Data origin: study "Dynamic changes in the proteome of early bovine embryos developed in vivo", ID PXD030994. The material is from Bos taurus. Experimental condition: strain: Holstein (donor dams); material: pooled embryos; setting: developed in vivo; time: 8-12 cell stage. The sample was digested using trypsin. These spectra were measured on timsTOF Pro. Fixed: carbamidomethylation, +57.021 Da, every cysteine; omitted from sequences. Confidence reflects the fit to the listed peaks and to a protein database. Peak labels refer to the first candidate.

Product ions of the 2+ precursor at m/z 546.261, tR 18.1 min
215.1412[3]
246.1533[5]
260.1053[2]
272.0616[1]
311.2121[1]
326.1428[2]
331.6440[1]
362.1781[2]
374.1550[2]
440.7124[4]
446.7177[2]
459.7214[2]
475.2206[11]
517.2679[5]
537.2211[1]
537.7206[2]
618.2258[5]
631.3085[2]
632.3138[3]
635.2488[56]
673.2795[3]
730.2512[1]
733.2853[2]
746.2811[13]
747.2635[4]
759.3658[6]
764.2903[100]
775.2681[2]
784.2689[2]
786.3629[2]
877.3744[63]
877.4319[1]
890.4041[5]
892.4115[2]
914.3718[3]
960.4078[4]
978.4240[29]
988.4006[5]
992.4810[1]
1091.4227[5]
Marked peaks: 246.1533 y2, 475.2206 y4, 618.2258 y5-NH3, 635.2488 y5, 746.2811 y6-H2O, 747.2635 y6-NH3, 764.2903 y6, 877.3744 y7, 960.4078 y8-H2O, 978.4240 y8
Candidates:
  LTIECNDAR, strong
Formula: C43H74N14O17S
Monoisotopic mass: 1090.5077 Da
Protein match: NACHT domain-containing protein (LOC100301263, G3N2C1)
Measured neutral mass: 1090.507 Da
Order not shown by the fragments: N6-D7, A8-R9
Likely interfering peptide: VTMQNLNDR (2+, m/z 545.77): 517.2679 y4, 631.3085 y5, 759.3658 y6, 890.4041 y7